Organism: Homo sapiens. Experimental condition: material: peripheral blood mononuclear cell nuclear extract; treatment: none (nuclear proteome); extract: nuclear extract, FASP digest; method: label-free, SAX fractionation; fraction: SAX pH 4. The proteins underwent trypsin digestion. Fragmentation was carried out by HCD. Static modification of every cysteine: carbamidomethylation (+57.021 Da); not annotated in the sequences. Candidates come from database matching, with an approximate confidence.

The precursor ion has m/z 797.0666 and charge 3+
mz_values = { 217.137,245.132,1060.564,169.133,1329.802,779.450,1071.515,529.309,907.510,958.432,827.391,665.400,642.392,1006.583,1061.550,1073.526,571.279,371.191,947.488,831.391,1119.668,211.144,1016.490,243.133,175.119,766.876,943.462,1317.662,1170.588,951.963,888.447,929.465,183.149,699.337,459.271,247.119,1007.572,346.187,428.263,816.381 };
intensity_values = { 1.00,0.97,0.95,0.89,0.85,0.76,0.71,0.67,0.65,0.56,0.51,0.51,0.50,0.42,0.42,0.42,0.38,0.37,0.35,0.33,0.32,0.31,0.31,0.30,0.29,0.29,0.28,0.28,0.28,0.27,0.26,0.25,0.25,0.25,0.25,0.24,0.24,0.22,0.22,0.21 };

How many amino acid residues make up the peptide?
Residue count: 19.

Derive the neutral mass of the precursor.
2388.178 Da, where the mass equals 3 times (m/z − 1.00728).

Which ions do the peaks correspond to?
y1 +R = 175.119, y4 +HQM = 571.279, y5 +Q = 699.337, y6 +Q = 827.391, y7 +M = 958.432, y8 +L = 1071.515, y9 +V = 1170.588, y10 +F = 1317.662, y12++ +SQ = 766.876, y13++ +E = 831.391, y15++ +QL = 951.963, y16++ +E = 1016.490, b2 +LM = 245.132, y15-NH3++ = 943.462, a2 = 217.137, internal LEQ = 371.191

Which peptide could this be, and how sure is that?
LMLEQLESQFVLMQQHQMR
Match probability: 99%
Next best: n/a

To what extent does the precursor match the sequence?
The mass error is +1.1 ppm, as the calculated m/z is 797.0657.

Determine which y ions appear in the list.
y1, y4, y5, y6, y7, y8, y9, y10, y12, y13, y15 and y16.